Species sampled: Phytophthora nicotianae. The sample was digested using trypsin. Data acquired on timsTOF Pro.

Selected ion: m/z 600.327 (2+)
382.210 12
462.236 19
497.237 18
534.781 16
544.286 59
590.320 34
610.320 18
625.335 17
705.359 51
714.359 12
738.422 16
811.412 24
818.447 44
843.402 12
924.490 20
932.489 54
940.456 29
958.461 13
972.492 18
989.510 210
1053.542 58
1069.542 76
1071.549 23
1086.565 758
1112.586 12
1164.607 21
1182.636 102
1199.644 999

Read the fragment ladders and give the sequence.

Precursor record: m/z 600.327 | charge 2+ | neutral mass 1198.639 Da.

From a start of water plus a proton (19.018), the y ions read from the C-terminal end:
y(n) 462.236: +443.218 = a stretch of undetermined residues
y(n) 705.359: +243.123 = tentatively D + K, or R + S, order unknown
y(n) 818.447: +113.088 = L/I
y(n) 932.489: +114.042 = N
y(n) 989.510: +57.021 = G
y(n) 1086.565: +97.055 = P
Step from the final y ion to the whole peptide (MH+): 113.08 = L/I

b series, N-terminal end first, starting from the mass of a proton (1.007):
b(n) 382.210: +381.203 = a stretch of undetermined residues
b(n) 610.320: +228.110 = tentatively D + L/I, or E + V, or M + P, order unknown
b(n) 738.422: +128.102 = K
b(n) 924.490: +186.068 = W
b(n) 1053.542: +129.052 = E
Remaining mass between the last b ion and MH+ - H2O: 128.09 = K

From b 610.320, y 705.359 and the neutral mass: 115.03 = D

So the match is LPGNLDKWEK, and its mass works out to 1198.635 Da. Caveat: nothing in these steps tells L from I.

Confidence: 0.99
Fragment matches:
* 382.210 = b4
* 462.236 = y3
* 497.237 = PGNLD internal
* 534.781 = y9-H2O^2
* 610.320 = b6
* 625.335 = PGNLDK internal
* 705.359 = y5
* 738.422 = b7
* 818.447 = y6
* 924.490 = b8
* 932.489 = y7
* 972.492 = y8-NH3
* 989.510 = y8
* 1053.542 = b9
* 1069.542 = y9-NH3
* 1086.565 = y9
* 1199.644 = precursor